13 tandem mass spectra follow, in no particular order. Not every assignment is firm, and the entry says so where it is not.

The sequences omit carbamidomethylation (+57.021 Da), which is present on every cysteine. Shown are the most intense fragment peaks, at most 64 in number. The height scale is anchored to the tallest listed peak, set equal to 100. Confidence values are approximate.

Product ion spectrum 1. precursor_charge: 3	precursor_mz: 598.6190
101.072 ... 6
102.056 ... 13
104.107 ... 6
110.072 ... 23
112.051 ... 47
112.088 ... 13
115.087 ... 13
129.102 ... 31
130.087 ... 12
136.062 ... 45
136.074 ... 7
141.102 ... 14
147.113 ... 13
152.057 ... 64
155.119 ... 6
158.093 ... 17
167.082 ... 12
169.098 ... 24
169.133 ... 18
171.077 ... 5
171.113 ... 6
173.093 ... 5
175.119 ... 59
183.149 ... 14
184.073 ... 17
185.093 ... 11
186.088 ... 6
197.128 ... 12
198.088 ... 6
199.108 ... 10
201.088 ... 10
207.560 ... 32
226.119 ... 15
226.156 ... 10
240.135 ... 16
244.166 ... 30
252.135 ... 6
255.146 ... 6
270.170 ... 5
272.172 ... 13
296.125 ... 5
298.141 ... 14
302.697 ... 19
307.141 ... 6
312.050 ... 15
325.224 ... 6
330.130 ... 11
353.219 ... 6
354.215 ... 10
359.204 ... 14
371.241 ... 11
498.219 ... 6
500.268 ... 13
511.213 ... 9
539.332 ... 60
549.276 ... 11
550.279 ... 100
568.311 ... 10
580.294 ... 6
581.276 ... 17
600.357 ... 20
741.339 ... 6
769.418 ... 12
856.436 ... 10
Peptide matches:
  VAS(+79.97)IASGSNASTEPAPVR, probability 70%
  VASIAS(+79.97)GSNASTEPAPVR, probability 15%
  VASIASGSNAS(+79.97)TEPAPVR, probability 5%
  VASIASGS(+79.97)NASTEPAPVR, probability 5%
The peaks do not settle the modification site.
Identified fragments (first sequence): y1 at 175.119, y3 at 371.241, y5 at 539.332, y5^2+ at 270.170, y7 at 769.418, b2 at 171.113, y1-NH3 at 158.093, y3-NH3 at 354.215, b3-H3PO4 at 240.135, b4-H3PO4 at 353.219, b7-H3PO4 at 568.311, int. EPA at 298.141, Imm-E at 102.056, Imm-R-NH3 at 112.088

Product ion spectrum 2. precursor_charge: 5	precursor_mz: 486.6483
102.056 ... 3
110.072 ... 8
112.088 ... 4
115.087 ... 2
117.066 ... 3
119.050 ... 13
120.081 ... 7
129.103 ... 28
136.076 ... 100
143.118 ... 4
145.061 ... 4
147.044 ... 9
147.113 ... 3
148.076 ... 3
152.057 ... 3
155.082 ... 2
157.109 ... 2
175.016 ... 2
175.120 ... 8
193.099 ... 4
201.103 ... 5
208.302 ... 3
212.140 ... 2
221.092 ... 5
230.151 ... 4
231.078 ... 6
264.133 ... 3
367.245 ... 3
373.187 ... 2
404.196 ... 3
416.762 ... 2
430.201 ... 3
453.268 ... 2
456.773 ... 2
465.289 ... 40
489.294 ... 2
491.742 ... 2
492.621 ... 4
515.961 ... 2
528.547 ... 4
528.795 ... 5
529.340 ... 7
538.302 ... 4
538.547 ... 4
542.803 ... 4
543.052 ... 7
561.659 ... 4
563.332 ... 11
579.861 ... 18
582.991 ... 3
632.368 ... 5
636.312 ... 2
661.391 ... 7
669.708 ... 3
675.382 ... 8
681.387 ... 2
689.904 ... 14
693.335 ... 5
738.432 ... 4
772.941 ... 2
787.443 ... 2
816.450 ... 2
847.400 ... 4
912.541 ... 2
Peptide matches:
  YGSERPPS(+79.97)PGYTKPIRPPPPR, probability 95%
Identified fragments: y1 at 175.120, y5 at 563.332, y7^2+ at 416.762, y8^2+ at 465.289, y9^2+ at 529.340, y10^2+ at 579.861, y11^2+ at 661.391, y12^2+ at 689.904, y13^2+ at 738.432, y13^3+ at 492.621, b2 at 221.092, y1-H2O at 157.109, y8-NH3 at 912.541, y8-NH3^2+ at 456.773, y12-NH3^2+ at 681.387, y14-H3PO4^2+ at 772.941, a2 at 193.099, int. GS-CO at 117.066, int. GS at 145.061, int. PG at 155.082, int. TK-H2O at 212.140, int. TK at 230.151, int. PIR at 367.245, int. SER at 373.187, int. GSER at 430.201, Imm-E at 102.056, Imm-R-NH3 at 112.088, Imm-Y at 136.076

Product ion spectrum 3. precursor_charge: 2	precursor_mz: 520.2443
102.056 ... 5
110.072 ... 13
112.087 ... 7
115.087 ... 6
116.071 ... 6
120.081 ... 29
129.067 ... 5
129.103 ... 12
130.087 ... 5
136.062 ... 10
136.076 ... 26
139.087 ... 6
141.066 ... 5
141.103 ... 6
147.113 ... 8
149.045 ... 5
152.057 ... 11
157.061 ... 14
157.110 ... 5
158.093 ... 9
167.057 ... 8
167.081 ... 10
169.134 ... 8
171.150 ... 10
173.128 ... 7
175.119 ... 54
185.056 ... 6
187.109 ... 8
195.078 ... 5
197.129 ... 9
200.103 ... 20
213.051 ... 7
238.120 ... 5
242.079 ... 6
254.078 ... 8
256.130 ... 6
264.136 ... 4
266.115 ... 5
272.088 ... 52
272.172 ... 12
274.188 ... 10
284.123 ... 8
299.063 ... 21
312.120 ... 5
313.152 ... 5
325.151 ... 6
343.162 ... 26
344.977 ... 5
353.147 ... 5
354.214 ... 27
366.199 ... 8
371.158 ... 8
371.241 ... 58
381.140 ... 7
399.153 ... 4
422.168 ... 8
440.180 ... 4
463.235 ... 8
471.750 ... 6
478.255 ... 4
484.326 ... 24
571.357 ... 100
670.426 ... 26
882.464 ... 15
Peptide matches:
  SS(+79.97)DVSLPVR, probability 70%
  S(+79.97)SDVSLPVR, probability 30%
The peaks do not settle the modification site.
Identified fragments (first sequence): y1 at 175.119, y2 at 274.188, y3 at 371.241, y4 at 484.326, y5 at 571.357, y6 at 670.426, y1-H2O at 157.110, y1-NH3 at 158.093, y3-NH3 at 354.214, b2-H3PO4 at 157.061, b3-H3PO4 at 272.088, b4-H3PO4 at 371.158, int. PV-CO at 169.134, int. VS at 187.109, int. PV at 197.129, Imm-R-NH3 at 112.087

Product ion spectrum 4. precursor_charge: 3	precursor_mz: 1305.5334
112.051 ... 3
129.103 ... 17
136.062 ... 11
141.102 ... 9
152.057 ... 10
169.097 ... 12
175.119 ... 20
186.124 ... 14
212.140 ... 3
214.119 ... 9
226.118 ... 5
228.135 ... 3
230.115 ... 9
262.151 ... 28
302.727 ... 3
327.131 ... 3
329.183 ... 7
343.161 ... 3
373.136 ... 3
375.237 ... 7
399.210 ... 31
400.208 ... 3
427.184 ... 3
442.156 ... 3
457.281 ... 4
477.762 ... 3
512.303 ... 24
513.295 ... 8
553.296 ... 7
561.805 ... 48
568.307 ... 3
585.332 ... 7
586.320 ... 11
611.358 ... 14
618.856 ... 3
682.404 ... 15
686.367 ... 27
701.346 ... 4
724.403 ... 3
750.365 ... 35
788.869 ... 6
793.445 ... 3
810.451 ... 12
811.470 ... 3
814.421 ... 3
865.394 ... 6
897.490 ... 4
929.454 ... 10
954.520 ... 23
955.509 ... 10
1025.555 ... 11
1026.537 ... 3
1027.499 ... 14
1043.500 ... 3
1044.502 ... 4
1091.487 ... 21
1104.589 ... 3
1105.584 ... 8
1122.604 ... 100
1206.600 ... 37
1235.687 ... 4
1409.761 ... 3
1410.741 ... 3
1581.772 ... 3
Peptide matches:
  KTQVEDLDNS(+79.97)S(+79.97)DDES(+79.97)DIEAGDSSLPAGSQAVIHSR via the M+2 peak, probability 70%
  KTQVEDLDNS(+79.97)S(+79.97)DDESDIEAGDS(+79.97)SLPAGSQAVIHSR via the M+2 peak, probability 5%
  KTQVEDLDNS(+79.97)SDDES(+79.97)DIEAGDS(+79.97)SLPAGSQAVIHSR via the M+2 peak, probability 5%
The peaks do not settle the modification site.
Identified fragments (first sequence): y1 at 175.119, y2 at 262.151, y3 at 399.210, y4 at 512.303, y5 at 611.358, y6 at 682.404, y7 at 810.451, y8 at 897.490, y9 at 954.520, y9^2+ at 477.762, y10 at 1025.555, y10^2+ at 513.295, y11 at 1122.604, y11^2+ at 561.805, y12 at 1235.687, y14 at 1409.761, y16 at 1581.772, b4 at 457.281, b5 at 586.320, b6 at 701.346, b7 at 814.421, b8 at 929.454, b9 at 1043.500, y7-NH3 at 793.445, y11-H2O at 1104.589, y11-NH3 at 1105.584, y11-NH3^2+ at 553.296, b2-H2O at 212.140, b5-H2O at 568.307, int. PA-CO at 141.102, int. PA at 169.097, int. PAG at 226.118, int. QV at 228.135, int. TQ at 230.115, int. TQV at 329.183, int. LDN at 343.161, int. EAGD at 373.136, y3 isotope at 400.208, y9 isotope at 955.509, b9 isotope at 1044.502

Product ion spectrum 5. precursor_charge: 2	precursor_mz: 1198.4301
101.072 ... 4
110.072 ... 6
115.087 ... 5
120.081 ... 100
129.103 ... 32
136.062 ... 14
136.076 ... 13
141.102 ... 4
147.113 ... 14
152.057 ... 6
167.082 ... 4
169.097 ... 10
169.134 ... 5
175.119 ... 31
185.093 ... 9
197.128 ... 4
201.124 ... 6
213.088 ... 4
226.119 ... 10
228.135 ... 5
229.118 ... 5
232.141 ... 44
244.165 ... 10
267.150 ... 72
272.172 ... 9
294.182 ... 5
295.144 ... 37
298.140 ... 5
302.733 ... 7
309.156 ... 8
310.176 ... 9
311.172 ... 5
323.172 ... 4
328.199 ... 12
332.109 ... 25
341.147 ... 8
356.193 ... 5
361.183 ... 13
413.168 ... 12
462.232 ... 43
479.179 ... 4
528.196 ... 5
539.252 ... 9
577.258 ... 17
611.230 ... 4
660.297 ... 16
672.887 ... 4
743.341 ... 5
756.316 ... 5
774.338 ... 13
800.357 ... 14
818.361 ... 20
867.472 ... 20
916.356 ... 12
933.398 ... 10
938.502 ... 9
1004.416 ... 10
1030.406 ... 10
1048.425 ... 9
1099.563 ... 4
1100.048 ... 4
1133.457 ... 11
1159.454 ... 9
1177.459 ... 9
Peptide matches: no reliable match

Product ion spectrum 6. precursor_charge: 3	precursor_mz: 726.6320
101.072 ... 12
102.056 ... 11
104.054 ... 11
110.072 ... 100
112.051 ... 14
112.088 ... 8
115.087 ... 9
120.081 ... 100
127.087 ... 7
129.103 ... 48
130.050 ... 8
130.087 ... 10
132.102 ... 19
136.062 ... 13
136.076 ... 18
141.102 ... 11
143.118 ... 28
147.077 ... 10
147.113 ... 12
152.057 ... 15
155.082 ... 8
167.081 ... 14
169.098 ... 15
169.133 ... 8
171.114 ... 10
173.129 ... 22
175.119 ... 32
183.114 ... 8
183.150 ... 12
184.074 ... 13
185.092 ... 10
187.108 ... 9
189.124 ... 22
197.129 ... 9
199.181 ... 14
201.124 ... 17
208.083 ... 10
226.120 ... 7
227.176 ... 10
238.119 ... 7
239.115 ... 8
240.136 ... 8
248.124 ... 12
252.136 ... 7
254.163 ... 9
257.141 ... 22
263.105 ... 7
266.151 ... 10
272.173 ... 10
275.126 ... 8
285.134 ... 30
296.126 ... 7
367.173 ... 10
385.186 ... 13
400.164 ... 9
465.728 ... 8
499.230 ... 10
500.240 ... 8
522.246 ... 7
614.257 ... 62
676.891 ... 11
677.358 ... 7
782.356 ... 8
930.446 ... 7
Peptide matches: no confident match

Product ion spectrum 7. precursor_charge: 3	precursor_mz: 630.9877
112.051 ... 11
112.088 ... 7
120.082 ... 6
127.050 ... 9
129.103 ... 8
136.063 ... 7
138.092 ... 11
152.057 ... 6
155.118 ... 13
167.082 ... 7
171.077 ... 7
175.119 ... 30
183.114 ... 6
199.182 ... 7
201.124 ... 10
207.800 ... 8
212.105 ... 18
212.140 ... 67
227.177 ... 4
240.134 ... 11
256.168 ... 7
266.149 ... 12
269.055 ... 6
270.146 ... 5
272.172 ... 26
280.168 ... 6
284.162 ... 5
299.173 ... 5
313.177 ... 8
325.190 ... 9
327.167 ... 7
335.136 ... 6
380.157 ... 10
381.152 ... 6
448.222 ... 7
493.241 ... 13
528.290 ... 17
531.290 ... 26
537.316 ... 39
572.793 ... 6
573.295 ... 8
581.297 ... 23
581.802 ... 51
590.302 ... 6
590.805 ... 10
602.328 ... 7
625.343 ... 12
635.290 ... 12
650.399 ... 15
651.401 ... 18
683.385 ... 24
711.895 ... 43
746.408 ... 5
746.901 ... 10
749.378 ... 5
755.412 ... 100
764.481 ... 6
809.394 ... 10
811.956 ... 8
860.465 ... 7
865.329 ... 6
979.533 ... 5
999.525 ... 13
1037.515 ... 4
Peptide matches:
  TS(+79.97)ISGPIRPTAQAPATSR, probability 75%
  T(+79.97)SISGPIRPTAQAPATSR, probability 25%
The peaks do not settle the modification site.
Identified fragments (first sequence): y1 at 175.119, y5 at 531.290, y5^2+ at 266.149, y6 at 602.328, y10 at 999.525, y13^2+ at 683.385, y14^2+ at 711.895, y15^2+ at 755.412, y16^2+ at 811.956, b2 at 269.055, y15-H2O^2+ at 746.408, y15-NH3^2+ at 746.901, b2-H3PO4 at 171.077, b3-H3PO4 at 284.162, int. APA at 240.134, int. PTA at 270.146, Imm-R-NH3 at 112.088

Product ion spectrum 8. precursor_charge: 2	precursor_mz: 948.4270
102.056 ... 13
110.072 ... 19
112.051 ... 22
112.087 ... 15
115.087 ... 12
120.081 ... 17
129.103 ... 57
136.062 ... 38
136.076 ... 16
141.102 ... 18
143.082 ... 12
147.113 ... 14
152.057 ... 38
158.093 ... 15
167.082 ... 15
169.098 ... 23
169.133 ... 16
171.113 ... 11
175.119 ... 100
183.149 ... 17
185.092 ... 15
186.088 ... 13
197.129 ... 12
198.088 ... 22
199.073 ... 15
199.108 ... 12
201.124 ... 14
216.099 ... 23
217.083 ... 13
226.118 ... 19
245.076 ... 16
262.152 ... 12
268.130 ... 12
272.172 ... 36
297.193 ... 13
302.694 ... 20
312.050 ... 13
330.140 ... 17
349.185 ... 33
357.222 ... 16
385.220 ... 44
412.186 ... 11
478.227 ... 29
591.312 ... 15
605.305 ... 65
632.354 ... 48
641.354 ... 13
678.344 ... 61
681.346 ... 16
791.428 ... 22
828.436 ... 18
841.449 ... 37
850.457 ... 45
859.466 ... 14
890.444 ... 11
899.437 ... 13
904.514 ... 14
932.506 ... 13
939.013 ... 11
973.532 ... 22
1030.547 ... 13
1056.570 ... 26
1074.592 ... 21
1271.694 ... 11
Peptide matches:
  GSANVS(+79.97)KTS(+79.97)LISIESSR, probability 90%
  GSANVS(+79.97)KT(+79.97)SLISIESSR, probability 5%
The peaks do not settle the modification site.
Identified fragments (first sequence): y1 at 175.119, y2 at 262.152, y3 at 349.185, y4 at 478.227, y5 at 591.312, y6 at 678.344, y7 at 791.428, y8 at 904.514, b3 at 216.099, b4 at 330.140, y1-NH3 at 158.093, y9-H3PO4 at 973.532, y10-H3PO4 at 1074.592, b3-H2O at 198.088, b5-NH3 at 412.186, precursor-H3PO4^2+ at 899.437, Imm-E at 102.056, Imm-R-NH3 at 112.087

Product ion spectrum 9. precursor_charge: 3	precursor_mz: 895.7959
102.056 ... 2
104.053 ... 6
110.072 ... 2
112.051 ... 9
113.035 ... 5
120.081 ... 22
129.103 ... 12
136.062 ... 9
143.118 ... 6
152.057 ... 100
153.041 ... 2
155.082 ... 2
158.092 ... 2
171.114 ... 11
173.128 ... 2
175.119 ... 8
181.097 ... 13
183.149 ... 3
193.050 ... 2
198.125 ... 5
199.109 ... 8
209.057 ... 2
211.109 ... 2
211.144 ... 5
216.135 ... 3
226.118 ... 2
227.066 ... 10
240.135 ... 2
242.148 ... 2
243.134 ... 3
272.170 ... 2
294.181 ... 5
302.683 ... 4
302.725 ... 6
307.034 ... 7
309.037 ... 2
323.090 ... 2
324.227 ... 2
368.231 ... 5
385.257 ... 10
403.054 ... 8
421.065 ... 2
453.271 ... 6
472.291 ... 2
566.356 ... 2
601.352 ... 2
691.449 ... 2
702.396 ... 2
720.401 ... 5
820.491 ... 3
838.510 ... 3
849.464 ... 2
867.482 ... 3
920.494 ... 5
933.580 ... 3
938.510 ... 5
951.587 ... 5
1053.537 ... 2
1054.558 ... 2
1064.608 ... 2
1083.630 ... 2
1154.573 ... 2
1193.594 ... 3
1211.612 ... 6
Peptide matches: unknown

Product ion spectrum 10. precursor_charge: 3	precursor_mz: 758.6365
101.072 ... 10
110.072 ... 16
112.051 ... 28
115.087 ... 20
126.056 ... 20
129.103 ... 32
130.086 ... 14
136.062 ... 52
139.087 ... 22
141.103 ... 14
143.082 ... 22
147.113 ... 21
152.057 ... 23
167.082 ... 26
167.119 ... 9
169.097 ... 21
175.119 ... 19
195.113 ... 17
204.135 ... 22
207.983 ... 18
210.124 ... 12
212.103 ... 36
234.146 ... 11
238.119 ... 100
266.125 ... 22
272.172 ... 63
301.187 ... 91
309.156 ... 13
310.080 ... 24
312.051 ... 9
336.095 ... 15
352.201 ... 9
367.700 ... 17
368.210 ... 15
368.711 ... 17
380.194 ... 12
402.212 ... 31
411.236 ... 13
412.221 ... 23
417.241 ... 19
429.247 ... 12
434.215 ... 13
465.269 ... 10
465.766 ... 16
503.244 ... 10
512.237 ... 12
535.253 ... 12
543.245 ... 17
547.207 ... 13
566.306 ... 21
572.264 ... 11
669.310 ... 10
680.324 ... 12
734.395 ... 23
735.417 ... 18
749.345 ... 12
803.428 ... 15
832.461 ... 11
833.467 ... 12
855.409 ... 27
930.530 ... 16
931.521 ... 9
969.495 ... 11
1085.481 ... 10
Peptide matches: no peptide assigned

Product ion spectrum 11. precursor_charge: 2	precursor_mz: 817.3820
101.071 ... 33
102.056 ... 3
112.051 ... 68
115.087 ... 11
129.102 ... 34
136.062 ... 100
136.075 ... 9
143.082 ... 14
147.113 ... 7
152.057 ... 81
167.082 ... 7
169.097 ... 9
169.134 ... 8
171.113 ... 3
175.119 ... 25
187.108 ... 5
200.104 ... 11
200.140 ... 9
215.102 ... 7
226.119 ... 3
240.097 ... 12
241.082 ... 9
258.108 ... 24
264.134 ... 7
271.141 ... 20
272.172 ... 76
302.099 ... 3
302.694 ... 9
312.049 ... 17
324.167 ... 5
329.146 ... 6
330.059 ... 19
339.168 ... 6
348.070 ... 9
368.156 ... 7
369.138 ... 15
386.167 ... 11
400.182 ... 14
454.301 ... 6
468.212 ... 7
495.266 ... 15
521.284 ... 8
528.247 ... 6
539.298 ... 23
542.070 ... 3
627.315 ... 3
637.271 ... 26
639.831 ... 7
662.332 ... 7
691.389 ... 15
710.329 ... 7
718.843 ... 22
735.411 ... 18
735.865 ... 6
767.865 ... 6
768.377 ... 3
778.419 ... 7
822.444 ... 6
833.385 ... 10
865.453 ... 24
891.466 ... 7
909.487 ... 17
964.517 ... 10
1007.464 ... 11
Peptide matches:
  AAQEQVSSPVPTS(+79.97)PR, probability 95%
Identified fragments: y1 at 175.119, y2 at 272.172, y5 at 637.271, y7 at 833.385, y9 at 1007.464, b2 at 143.082, b3 at 271.141, b4 at 400.182, b5 at 528.247, b6 at 627.315, y5-H3PO4 at 539.298, y7-H3PO4 at 735.411, y8-H3PO4 at 822.444, y9-H3PO4 at 909.487, a2 at 115.087, int. AQE at 329.146, int. QEQ-H2O at 368.156, int. QEQ at 386.167, Imm-Q at 101.071, Imm-E at 102.056

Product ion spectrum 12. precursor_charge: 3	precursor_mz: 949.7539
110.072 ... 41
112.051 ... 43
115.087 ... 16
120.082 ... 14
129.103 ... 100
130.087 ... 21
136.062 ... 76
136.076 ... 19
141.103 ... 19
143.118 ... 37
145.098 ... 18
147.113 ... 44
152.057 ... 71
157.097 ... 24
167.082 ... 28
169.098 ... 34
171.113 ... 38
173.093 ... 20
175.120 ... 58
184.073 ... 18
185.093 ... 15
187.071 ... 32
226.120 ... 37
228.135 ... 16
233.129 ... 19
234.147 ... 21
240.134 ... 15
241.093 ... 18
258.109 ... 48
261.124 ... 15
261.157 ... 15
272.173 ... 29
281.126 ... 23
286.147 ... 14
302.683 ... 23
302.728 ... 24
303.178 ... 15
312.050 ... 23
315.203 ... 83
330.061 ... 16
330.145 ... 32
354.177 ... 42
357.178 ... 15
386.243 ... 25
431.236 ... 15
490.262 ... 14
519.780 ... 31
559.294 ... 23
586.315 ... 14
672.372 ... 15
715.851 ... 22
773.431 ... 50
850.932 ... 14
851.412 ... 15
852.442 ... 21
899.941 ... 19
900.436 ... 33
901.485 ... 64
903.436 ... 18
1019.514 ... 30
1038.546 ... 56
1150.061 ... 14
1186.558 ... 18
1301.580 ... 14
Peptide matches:
  LGNS(+79.97)PYASQNQS(+79.97)TTSIHQTLQQQR, probability 35%
  LGNS(+79.97)PYASQNQST(+79.97)TSIHQTLQQQR, probability 15%
  LGNS(+79.97)PYASQNQSTT(+79.97)SIHQTLQQQR, probability 15%
  LGNS(+79.97)PYAS(+79.97)QNQSTTSIHQTLQQQR, probability 15%
The peaks do not settle the modification site.
Identified fragments (first sequence): y1 at 175.120, y2 at 303.178, y3 at 431.236, y4 at 559.294, y5 at 672.372, y6 at 773.431, y7 at 901.485, y8 at 1038.546, y8^2+ at 519.780, b2 at 171.113, y2-NH3 at 286.147, y18-H3PO4^2+ at 1019.514, b4-H3PO4 at 354.177, b9-H3PO4 at 900.436, a2 at 143.118, int. SQN at 330.145, Imm-H at 110.072, Imm-Y at 136.076

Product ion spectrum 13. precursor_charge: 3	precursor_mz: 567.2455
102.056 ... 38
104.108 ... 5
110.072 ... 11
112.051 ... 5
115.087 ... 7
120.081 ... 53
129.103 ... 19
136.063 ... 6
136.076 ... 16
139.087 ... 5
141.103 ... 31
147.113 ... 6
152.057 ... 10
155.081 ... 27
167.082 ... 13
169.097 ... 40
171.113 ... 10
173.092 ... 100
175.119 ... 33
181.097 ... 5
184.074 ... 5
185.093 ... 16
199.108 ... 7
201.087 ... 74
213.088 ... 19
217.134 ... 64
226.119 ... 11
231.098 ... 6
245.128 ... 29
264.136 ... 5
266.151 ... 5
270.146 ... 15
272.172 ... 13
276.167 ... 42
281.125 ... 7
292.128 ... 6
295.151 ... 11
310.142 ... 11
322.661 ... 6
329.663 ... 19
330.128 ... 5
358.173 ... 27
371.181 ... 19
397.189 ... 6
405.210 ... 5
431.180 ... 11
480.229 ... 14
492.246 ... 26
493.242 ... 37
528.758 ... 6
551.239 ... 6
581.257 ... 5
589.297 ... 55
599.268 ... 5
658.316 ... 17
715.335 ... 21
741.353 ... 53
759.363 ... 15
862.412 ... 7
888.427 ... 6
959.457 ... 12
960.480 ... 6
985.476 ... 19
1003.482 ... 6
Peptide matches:
  AEETPAPFTS(+79.97)PSETR, probability 98%
Identified fragments: y1 at 175.119, y2 at 276.167, y3 at 405.210, y4 at 492.246, y5 at 589.297, y5^2+ at 295.151, y9^2+ at 551.239, b2 at 201.087, b3 at 330.128, b4 at 431.180, b6 at 599.268, y6-H3PO4 at 658.316, y6-H3PO4^2+ at 329.663, y7-H3PO4 at 759.363, y9-H3PO4 at 1003.482, b6-H2O at 581.257, a2 at 173.092, int. PA-CO at 141.103, int. PS-H2O at 167.082, int. PA at 169.097, int. TP-CO at 171.113, int. TP-H2O at 181.097, int. PS at 185.093, int. TP at 199.108, int. ET-H2O at 213.088, int. PF-CO at 217.134, int. ET at 231.098, int. PF at 245.128, int. PAP at 266.151, int. TPA at 270.146, Imm-E at 102.056, Imm-F at 120.081

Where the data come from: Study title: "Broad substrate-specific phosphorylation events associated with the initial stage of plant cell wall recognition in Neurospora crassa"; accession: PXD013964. The sample comes from Neurospora crassa. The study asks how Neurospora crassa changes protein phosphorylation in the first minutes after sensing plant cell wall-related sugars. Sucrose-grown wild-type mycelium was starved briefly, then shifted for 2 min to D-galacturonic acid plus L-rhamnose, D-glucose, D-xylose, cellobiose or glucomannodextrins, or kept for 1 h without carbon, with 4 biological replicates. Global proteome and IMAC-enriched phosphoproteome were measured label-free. Instrument used: Q Exactive.